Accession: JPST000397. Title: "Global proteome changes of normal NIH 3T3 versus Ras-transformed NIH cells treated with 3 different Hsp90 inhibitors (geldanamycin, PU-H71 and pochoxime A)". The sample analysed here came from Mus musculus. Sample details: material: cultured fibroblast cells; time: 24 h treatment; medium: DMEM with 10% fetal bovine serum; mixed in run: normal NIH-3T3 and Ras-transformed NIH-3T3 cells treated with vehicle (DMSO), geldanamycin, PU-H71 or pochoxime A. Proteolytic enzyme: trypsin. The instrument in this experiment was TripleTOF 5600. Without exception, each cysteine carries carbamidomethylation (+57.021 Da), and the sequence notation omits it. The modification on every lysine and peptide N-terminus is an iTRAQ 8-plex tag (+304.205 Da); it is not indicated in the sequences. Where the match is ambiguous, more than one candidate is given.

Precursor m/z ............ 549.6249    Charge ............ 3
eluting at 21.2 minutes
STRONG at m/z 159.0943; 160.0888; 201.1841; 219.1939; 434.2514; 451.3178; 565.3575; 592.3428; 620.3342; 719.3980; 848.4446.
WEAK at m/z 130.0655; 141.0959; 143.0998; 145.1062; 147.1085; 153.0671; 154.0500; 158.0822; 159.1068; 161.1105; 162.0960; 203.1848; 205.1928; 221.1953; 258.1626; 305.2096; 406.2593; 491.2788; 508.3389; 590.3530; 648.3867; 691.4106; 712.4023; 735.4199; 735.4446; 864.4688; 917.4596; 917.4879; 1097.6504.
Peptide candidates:
* EWVESM(ox)GGK - 99%
Mods: oxidation on M6 | Formula: C58[13C]14H115N17[15N]2O22S | Intensity explained: 58% | Bond coverage: 8 of 8 | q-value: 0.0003 | Source protein: Hsc70-interacting protein (St13, Q99L47) | Residues: 33-41 | Organism: Mus musculus | Neutral mass: 1645.853 Da | Residues the ladder does not order: none
Ion assignments:
- 159.0943: imm W
- 305.2096: whole tag
- 406.2593: a1
- 434.2514: b1
- 451.3178: y1
- 508.3389: y2
- 565.3575: y3
- 592.3428: a2
- 620.3342: b2
- 691.4106: a3
- 712.4023: y4
- 719.3980: b3
- 848.4446: b4
- 864.4688: y6-CH4SO
- 917.4596: b5-H2O